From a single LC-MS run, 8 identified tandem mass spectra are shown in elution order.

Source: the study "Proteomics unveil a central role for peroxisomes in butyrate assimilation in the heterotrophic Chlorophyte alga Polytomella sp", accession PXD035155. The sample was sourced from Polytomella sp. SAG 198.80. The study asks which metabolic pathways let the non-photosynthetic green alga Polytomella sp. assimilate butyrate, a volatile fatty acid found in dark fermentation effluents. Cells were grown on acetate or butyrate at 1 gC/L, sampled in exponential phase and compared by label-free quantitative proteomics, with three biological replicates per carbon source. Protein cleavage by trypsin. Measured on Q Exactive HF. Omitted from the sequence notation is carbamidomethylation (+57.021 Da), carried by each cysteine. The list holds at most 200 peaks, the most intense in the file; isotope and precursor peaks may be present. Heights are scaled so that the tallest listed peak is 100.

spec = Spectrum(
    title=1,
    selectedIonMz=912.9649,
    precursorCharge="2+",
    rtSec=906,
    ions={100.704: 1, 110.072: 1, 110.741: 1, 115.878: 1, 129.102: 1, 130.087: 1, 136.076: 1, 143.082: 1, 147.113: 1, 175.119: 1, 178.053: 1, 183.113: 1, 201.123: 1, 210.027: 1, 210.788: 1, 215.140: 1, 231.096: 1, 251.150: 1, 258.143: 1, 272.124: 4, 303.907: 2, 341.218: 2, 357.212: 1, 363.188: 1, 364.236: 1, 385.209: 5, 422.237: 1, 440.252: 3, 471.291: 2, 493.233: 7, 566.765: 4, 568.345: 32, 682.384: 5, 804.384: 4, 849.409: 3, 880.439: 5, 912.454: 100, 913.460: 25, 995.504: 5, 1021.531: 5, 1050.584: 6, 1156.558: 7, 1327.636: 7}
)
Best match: AAEIIATCAQNNPPVQK 99%
Calculated mass: 1823.9200 Da; Precursor error: -2.6 ppm; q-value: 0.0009; Source protein: Nucleotide exchange factor Fes1 domain-containing protein (PPAR00522_LOCUS22437, A0A7S0VY40); Location: 120-136
Peak assignments: 147.113 [y1] | 471.291 [y4] | 568.345 [y5] | 682.384 [y6] | 1327.636 [y12] | 143.082 [b2] | 272.124 [b3] | 385.209 [b4] | 129.102 [y1-H2O] | 130.087 [y1-NH3] | 258.143 [y2-NH3] | 357.212 [y3-NH3] | 422.237 [PPVQ internal]

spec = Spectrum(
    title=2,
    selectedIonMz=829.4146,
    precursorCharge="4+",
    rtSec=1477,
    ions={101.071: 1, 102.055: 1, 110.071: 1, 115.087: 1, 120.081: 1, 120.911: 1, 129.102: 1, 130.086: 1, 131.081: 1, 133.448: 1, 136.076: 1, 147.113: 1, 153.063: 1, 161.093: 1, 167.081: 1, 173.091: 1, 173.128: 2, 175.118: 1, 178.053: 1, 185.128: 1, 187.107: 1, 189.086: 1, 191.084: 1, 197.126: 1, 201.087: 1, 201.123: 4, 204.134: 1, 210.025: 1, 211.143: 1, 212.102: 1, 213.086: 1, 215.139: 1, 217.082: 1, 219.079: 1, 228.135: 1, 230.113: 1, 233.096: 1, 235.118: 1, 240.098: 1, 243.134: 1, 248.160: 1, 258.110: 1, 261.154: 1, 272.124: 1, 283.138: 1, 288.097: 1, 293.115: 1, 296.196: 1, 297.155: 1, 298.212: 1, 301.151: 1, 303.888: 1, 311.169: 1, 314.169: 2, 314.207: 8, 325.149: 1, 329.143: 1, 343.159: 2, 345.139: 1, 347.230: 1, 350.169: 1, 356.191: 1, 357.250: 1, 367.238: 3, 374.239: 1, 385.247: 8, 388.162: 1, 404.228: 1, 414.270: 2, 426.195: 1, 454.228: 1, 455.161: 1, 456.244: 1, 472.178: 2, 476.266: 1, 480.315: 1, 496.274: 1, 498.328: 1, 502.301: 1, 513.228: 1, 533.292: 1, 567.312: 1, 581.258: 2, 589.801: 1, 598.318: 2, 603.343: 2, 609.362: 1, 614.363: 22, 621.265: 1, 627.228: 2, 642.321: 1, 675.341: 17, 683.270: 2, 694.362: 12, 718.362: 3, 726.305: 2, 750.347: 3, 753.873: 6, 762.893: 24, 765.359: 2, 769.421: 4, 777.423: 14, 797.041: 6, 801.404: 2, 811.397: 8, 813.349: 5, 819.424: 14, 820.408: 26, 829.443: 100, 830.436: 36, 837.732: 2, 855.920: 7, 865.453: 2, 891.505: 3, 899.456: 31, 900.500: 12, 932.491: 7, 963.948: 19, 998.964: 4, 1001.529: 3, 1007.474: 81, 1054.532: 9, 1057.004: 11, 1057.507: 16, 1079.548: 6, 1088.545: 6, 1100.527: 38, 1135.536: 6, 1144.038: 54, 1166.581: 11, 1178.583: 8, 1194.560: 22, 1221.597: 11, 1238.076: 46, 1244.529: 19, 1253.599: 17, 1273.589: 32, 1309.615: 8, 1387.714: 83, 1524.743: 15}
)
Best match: SILAIEAAASTSSVSESADHPTTSTPKPSSTQR 99%
Calculated mass: 3313.6274 Da; Precursor error: +0.6 ppm; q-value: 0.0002; Source protein: UTP-monosaccharide-1-phosphate uridylyltransferase (PPAR00522_LOCUS19656, A0A7S0VJK7); Location: 205-237
Peak assignments: 175.118 [y1] | 404.228 [y3] | 675.341 [y6] | 900.500 [y8] | 1001.529 [y9] | 1088.545 [y10] | 1387.714 [y13] | 694.362 [y13^2] | 1524.743 [y14] | 762.893 [y14^2] | 820.408 [y15^2] | 855.920 [y16^2] | 899.456 [y17^2] | 963.948 [y18^2] | 1007.474 [y19^2] | 1057.004 [y20^2] | 1100.527 [y21^2] | 1144.038 [y22^2] | 1194.560 [y23^2] | 1238.076 [y24^2] | 1273.589 [y25^2] | 201.123 [b2] | 314.207 [b3] | 385.247 [b4] | 498.328 [b5] | 753.873 [y14-H2O^2] | 811.397 [y15-H2O^2] | 998.964 [y19-NH3^2] | 1135.536 [y22-NH3^2] | 296.196 [b3-H2O] | 367.238 [b4-H2O] | 480.315 [b5-H2O] | 609.362 [b6-H2O] | 173.128 [a2] | 357.250 [a4] | 161.093 [ST-CO internal] | 173.091 [EA-CO internal] | 185.128 [LA internal] | 187.107 [SV internal] | 189.086 [ST internal] | 201.087 [EA internal] | 212.102 [TQ-H2O internal] | 215.139 [IE-CO internal] | 217.082 [SE internal] | 230.113 [TQ internal] | 235.118 [HP internal] | 243.134 [IE internal] | 272.124 [EAA internal] | 298.212 [ILA internal] | 301.151 [AAAS internal] | 314.169 [AIE internal] | 343.159 [EAAA internal] | 598.318 [PKPSST internal] | 101.071 [imm Q] | 102.055 [imm E] | 110.071 [imm H] | 1057.507 [y20^2+i]

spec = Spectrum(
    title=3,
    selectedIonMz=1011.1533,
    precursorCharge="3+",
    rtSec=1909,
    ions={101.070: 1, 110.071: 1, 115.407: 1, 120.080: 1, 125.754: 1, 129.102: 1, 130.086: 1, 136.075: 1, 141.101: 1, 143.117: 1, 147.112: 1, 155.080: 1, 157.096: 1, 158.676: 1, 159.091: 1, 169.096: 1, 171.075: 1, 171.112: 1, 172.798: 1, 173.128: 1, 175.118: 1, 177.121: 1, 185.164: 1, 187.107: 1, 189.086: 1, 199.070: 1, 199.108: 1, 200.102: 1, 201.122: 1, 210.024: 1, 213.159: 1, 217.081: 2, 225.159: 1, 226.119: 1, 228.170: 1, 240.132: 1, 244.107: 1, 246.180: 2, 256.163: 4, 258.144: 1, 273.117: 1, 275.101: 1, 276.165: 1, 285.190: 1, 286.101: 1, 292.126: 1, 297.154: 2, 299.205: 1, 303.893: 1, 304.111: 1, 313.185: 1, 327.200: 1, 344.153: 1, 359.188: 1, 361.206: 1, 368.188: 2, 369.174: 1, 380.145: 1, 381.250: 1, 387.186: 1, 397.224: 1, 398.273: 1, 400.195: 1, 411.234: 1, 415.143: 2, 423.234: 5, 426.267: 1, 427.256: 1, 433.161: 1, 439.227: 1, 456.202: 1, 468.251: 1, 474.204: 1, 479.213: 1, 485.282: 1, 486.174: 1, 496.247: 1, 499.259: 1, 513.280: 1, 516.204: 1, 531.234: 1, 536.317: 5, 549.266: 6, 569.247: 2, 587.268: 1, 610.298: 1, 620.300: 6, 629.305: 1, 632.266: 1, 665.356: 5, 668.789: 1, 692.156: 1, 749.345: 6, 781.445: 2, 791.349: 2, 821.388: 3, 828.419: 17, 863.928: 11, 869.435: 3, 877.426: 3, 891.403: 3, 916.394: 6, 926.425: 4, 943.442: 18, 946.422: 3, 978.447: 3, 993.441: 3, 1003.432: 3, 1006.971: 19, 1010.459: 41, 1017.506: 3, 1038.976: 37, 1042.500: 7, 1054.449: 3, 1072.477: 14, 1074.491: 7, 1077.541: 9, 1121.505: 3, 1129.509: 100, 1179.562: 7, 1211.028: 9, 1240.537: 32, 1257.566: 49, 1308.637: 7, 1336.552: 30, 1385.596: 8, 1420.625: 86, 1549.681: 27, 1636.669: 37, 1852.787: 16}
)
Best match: VGVIGWGSQAPAQAQNM[+15.9949]QDSLKEAGMDVK 90%
Calculated mass: 3030.4539 Da; Precursor error: -5.2 ppm; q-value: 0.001; Source protein: Acetohydroxy-acid reductoisomerase (PPAR00522_LOCUS1196, A0A7S0UNF4); Location: 91-119
Peak assignments: 147.112 [y1] | 246.180 [y2] | 361.206 [y3] | 549.266 [y5] | 620.300 [y6] | 749.345 [y7] | 877.426 [y8] | 439.227 [y8^2] | 1077.541 [y10] | 791.349 [y14^2] | 1038.976 [y19^2] | 1074.491 [y20^2] | 157.096 [b2] | 256.163 [b3] | 426.267 [b5] | 130.086 [y1-NH3] | 946.422 [y17-NH3^2] | 1042.500 [y20-CH4SO^2] | 1129.509 [y21-H2O^2] | 129.102 [a2] | 228.170 [a3] | 398.273 [a5] | 240.132 [APA internal] | 273.117 [GSQ internal] | 297.154 [QAP internal] | 327.200 [GVIG internal] | 344.153 [GSQA internal] | 368.188 [QAPA internal] | 496.247 [PAQAQ internal] | 101.070 [imm Q] | 159.091 [imm W]

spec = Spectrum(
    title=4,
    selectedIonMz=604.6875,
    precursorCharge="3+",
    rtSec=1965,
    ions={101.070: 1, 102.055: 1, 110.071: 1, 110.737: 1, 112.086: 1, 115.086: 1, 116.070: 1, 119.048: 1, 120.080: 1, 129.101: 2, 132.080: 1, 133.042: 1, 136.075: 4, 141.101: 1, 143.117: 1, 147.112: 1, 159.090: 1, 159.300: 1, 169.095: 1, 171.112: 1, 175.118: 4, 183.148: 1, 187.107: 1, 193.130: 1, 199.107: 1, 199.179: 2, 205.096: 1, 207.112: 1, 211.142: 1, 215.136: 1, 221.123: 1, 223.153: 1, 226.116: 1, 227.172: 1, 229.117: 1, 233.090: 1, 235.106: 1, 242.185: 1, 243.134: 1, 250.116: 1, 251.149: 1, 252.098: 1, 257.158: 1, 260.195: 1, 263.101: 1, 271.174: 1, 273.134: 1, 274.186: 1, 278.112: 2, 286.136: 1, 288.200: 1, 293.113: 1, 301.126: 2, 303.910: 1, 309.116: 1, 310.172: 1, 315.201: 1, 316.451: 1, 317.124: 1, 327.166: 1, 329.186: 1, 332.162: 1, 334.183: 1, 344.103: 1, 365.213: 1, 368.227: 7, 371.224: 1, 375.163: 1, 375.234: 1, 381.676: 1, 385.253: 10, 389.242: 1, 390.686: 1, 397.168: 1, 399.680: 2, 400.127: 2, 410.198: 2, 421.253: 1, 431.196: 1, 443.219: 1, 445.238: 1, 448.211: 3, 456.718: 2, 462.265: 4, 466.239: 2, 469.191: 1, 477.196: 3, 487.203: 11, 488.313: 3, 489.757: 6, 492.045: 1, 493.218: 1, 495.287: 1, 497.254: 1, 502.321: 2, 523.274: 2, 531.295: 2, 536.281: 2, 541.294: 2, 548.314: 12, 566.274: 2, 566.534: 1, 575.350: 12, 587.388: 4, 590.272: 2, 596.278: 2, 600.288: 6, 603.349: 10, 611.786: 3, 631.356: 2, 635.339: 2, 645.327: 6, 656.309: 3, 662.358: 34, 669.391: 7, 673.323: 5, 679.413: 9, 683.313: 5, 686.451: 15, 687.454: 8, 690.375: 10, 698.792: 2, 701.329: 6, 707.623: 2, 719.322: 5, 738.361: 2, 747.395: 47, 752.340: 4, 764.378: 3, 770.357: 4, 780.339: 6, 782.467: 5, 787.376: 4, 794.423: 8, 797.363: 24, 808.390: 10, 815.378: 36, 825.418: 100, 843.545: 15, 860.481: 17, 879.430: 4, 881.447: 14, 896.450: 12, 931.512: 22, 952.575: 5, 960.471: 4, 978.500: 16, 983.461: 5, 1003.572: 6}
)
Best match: IKPTAGTIVAIGDISTVR 99%
Calculated mass: 1811.0516 Da; Precursor error: -6.1 ppm; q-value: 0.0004
Peak assignments: 175.118 [y1] | 274.186 [y2] | 375.234 [y3] | 462.265 [y4] | 575.350 [y5] | 690.375 [y6] | 747.395 [y7] | 860.481 [y8] | 931.512 [y9] | 242.185 [b2] | 669.391 [b7] | 782.467 [b8] | 952.575 [b10] | 257.158 [y2-NH3] | 445.238 [y4-NH3] | 286.136 [IGD internal] | 327.166 [PTAG internal] | 371.224 [GTIV internal] | 541.294 [PTAGTI internal] | 112.086 [imm R-NH3]

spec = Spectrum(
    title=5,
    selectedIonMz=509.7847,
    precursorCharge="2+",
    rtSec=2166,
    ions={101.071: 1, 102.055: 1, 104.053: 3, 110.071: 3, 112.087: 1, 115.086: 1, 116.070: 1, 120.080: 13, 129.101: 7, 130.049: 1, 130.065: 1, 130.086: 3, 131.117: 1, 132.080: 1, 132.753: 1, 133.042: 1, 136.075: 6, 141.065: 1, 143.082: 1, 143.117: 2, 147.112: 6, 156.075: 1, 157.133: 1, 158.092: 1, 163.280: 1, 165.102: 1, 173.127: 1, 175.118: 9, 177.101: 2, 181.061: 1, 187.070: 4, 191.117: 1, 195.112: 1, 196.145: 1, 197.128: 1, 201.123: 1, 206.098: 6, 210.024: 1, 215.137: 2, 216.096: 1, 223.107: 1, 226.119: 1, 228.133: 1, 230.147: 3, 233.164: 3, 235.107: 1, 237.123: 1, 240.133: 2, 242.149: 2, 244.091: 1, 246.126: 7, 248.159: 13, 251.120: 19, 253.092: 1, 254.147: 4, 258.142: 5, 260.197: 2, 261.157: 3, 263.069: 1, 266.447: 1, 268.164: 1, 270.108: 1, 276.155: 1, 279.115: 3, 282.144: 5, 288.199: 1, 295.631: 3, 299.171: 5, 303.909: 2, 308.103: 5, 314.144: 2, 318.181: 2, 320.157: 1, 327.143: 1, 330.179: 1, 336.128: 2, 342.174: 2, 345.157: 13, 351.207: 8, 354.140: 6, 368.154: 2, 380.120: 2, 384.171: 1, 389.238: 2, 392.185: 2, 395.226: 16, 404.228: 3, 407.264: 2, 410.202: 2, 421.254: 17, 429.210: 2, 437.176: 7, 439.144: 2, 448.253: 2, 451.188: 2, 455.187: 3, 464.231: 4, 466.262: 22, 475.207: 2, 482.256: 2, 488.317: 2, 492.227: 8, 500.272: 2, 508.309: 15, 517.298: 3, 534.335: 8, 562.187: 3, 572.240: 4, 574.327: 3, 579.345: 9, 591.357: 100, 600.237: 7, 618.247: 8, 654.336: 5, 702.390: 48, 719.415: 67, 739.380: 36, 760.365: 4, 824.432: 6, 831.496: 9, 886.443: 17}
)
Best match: EGLQGLFVR 99%
Calculated mass: 1017.5607 Da; Precursor error: -5.8 ppm; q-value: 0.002; Source protein: Mitochondrial carrier protein (PPAR00522_LOCUS7139, A0A7S0USL9); Location: 247-255
Peak assignments: 175.118 [y1] | 421.254 [y3] | 534.335 [y4] | 591.357 [y5] | 719.415 [y6] | 187.070 [b2] | 158.092 [y1-NH3] | 404.228 [y3-NH3] | 574.327 [y5-NH3] | 702.390 [y6-NH3] | 282.144 [b3-H2O] | 410.202 [b4-H2O] | 102.055 [a1] | 233.164 [LF-CO internal] | 242.149 [LQ internal] | 261.157 [LF internal] | 299.171 [GLQ internal] | 318.181 [GLF internal] | 101.071 [imm Q] | 112.087 [imm R-NH3] | 120.080 [imm F]

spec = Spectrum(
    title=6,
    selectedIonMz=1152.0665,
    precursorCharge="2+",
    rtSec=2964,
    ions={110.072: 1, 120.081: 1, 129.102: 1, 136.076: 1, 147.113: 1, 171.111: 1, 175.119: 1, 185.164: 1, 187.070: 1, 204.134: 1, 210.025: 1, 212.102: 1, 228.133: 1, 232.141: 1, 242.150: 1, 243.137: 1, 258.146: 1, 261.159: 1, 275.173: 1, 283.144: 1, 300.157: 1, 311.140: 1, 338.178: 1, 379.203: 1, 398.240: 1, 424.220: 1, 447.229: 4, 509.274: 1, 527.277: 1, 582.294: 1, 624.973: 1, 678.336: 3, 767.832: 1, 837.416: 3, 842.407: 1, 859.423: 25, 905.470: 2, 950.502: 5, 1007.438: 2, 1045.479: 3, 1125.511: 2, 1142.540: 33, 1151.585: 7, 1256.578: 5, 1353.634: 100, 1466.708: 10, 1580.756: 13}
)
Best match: YFLEGLNLPNPGEPSLDSQGR 90%
Calculated mass: 2302.1230 Da; Precursor error: -2.0 ppm; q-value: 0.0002; Source protein: Inosine-5'-monophosphate dehydrogenase (PPAR00522_LOCUS1861, A0A7S0UKQ8); Location: 215-235
Peak assignments: 175.119 [y1] | 232.141 [y2] | 447.229 [y4] | 859.423 [y8] | 1045.479 [y10] | 1142.540 [y11] | 1256.578 [y12] | 1353.634 [y13] | 1466.708 [y14] | 1580.756 [y15] | 311.140 [b2] | 424.220 [b3] | 837.416 [b7] | 950.502 [b8] | 842.407 [y8-NH3] | 1125.511 [y11-NH3] | 283.144 [a2] | 171.111 [GL internal] | 187.070 [EG internal] | 212.102 [PN internal] | 228.133 [LN internal] | 261.159 [FL internal] | 398.240 [GLNL internal] | 120.081 [imm F] | 136.076 [imm Y]

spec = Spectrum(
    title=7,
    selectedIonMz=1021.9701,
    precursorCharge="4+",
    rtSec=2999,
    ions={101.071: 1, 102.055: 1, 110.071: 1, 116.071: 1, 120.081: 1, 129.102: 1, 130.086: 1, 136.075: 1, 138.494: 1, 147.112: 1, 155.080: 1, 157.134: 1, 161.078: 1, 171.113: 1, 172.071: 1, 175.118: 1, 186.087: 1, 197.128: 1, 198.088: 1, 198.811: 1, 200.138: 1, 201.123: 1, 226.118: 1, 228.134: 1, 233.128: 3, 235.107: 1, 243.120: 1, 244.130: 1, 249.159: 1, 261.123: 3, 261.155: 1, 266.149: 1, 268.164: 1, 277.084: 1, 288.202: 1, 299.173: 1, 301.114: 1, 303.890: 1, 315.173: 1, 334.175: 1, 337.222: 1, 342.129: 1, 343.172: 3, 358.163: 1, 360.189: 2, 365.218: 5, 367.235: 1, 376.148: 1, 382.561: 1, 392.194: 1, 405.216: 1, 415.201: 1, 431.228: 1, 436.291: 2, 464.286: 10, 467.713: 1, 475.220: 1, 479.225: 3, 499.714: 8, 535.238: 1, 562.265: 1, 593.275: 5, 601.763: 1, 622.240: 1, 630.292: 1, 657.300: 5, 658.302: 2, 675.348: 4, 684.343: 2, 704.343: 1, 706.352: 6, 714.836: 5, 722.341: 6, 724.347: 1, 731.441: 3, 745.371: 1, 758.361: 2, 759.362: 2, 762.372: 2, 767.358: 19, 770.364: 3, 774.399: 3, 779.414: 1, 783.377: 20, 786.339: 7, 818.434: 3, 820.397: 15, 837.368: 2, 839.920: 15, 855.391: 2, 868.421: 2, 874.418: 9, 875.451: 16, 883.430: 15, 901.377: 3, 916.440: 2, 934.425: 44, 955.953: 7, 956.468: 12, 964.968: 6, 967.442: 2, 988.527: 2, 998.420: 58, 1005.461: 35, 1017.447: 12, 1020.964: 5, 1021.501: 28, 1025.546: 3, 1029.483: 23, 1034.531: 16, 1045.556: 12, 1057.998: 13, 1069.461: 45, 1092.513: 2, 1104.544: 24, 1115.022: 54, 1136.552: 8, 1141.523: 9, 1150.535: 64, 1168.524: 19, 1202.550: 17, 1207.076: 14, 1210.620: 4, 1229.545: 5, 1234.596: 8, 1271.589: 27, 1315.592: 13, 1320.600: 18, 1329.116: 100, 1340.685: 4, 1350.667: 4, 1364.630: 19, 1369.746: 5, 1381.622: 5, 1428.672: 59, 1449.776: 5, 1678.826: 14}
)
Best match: RGEPPFSMDANLLHISYEGNALEDPYVAPDESM[+15.9949]FTR 99%
Calculated mass: 4083.8619 Da; Precursor error: -2.6 ppm; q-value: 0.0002; Source protein: argininosuccinate synthase (PPAR00522_LOCUS6991, A0A7S0YDN8); Location: 213-248
Peak assignments: 175.118 [y1] | 657.300 [y5] | 786.339 [y6] | 901.377 [y7] | 998.420 [y8] | 499.714 [y8^2] | 1069.461 [y9] | 535.238 [y9^2] | 1168.524 [y10] | 343.172 [b3] | 684.343 [b6] | 1017.447 [b9] | 601.763 [b11^2] | 1315.592 [b12] | 1428.672 [b13] | 714.836 [b13^2] | 783.377 [b14^2] | 1678.826 [b15] | 839.920 [b15^2] | 883.430 [b16^2] | 964.968 [b17^2] | 1029.483 [b18^2] | 1057.998 [b19^2] | 1115.022 [b20^2] | 1150.535 [b21^2] | 767.358 [b21^3] | 1207.076 [b22^2] | 1271.589 [b23^2] | 1329.116 [b24^2] | 405.216 [y3-H2O] | 722.341 [y6-CH4SO] | 837.368 [y7-CH4SO] | 934.425 [y8-CH4SO] | 467.713 [y8-CH4SO^2] | 1005.461 [y9-CH4SO] | 874.418 [b16-H2O^2] | 955.953 [b17-H2O^2] | 1141.523 [b21-H2O^2] | 1320.600 [b24-NH3^2] | 315.173 [a3] | 171.113 [VA internal] | 172.071 [GN internal] | 186.087 [AN internal] | 200.138 [NL-CO internal] | 201.123 [IS internal] | 228.134 [NL internal] | 233.128 [PY-CO internal] | 235.107 [FS internal] | 261.123 [PY internal] | 268.164 [VAP internal] | 301.114 [DAN internal] | 334.175 [YVA internal] | 342.129 [EDP internal] | 360.189 [PYV internal] | 376.148 [DPY internal] | 431.228 [PYVA internal] | 475.220 [DPYV internal] | 102.055 [imm E] | 110.071 [imm H] | 120.081 [imm F] | 136.075 [imm Y] | 658.302 [y5+i]

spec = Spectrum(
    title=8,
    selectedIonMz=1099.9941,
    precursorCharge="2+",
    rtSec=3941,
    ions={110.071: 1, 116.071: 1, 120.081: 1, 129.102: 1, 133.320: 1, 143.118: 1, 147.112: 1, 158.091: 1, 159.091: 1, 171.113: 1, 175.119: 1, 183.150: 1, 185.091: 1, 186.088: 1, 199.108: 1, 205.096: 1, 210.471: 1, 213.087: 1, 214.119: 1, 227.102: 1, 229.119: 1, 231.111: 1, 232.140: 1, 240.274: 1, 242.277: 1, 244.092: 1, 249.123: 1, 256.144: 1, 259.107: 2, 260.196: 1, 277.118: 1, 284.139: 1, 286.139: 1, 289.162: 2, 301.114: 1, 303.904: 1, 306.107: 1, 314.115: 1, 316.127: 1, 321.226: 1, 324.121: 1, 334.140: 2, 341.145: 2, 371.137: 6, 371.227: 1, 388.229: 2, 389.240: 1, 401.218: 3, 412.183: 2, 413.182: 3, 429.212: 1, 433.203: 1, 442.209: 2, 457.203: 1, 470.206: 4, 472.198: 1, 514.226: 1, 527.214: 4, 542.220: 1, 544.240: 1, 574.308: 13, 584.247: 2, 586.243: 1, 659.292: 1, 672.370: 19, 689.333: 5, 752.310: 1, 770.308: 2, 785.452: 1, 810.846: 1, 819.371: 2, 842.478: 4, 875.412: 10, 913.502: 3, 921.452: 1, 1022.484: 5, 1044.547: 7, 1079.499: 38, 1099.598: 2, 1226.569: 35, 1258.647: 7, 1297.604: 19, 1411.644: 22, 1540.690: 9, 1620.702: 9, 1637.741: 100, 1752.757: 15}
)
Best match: EFGIDPENAFGFWDWVGGR 99%
Calculated mass: 2197.9858 Da; Precursor error: -5.5 ppm; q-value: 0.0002
Peak assignments: 175.119 [y1] | 232.140 [y2] | 289.162 [y3] | 388.229 [y4] | 574.308 [y5] | 689.333 [y6] | 875.412 [y7] | 1022.484 [y8] | 1079.499 [y9] | 1226.569 [y10] | 1297.604 [y11] | 1411.644 [y12] | 1540.690 [y13] | 1637.741 [y14] | 819.371 [y14^2] | 1752.757 [y15] | 277.118 [b2] | 334.140 [b3] | 659.292 [b6] | 158.091 [y1-NH3] | 1620.702 [y14-NH3] | 259.107 [b2-H2O] | 316.127 [b3-H2O] | 429.212 [b4-H2O] | 544.240 [b5-H2O] | 249.123 [a2] | 143.118 [GI-CO internal] | 171.113 [GI internal] | 185.091 [DP-CO internal] | 186.088 [NA internal] | 199.108 [PE-CO internal] | 205.096 [FG internal] | 213.087 [DP internal] | 214.119 [VGG internal] | 227.102 [PE internal] | 229.119 [ID internal] | 244.092 [EN internal] | 286.139 [GID internal] | 341.145 [PEN internal] | 412.183 [PENA internal] | 433.203 [FGID internal] | 120.081 [imm F] | 159.091 [imm W]